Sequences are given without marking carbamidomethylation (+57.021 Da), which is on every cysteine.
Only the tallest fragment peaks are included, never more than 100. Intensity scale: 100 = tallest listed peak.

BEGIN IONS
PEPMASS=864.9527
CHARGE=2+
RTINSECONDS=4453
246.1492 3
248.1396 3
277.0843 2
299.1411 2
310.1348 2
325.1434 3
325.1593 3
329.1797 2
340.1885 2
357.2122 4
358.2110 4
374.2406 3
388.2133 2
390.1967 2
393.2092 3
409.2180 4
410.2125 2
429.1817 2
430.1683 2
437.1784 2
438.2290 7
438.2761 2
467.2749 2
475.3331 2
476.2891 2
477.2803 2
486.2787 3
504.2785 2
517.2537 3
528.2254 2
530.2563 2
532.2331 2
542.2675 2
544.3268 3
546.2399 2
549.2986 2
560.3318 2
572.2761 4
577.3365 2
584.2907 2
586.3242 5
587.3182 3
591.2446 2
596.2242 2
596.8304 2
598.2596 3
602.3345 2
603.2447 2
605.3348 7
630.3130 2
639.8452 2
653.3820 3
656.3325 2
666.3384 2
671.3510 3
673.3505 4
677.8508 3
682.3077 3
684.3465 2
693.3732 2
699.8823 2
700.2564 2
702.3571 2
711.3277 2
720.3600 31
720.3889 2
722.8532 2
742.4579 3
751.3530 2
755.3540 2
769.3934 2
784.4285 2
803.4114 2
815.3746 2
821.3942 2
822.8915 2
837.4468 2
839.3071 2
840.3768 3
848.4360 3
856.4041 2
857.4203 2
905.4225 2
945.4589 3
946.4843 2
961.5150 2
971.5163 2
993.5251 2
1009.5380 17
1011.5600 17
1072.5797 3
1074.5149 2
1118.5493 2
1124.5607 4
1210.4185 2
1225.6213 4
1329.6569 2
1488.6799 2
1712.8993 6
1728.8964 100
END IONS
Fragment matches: 409.2180 is y3, 572.2761 is y4, 671.3510 is y5, 784.4285 is y6, 1009.5380 is y8, 1124.5607 is y9, 1225.6213 is y10, 357.2122 is b3, 504.2785 is b4, 605.3348 is b5, 720.3600 is b6, 945.4589 is b8, 677.8508 is y11-H2O++, 340.1885 is b3-NH3, 486.2787 is b4-H2O, 587.3182 is b5-H2O, 702.3571 is b6-H2O, 769.3934 is b13-NH3++, 1728.8964 is prec
Possible identities:
  KLDFTDPQIVYYAR (confidence 99%)
Formula: C81H121N19O23
Theoretical neutral mass: 1727.8883 Da
Error: +1.5 ppm
Share of listed intensity explained: 50%
Cleavages seen: 8 of 13
From protein: Uncharacterized protein C589.06c (SPAC589.06c, Q9HDZ8)
Observed mass: 1727.891 Da

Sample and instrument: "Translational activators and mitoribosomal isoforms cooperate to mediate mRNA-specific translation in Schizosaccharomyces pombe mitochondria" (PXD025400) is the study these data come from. The biological source of the sample is Schizosaccharomyces pombe 927. Sample conditions: material: mitochondria; extract: anti-cMyc immunoprecipitate. The proteins were cleaved with trypsin. Run on timsTOF Pro.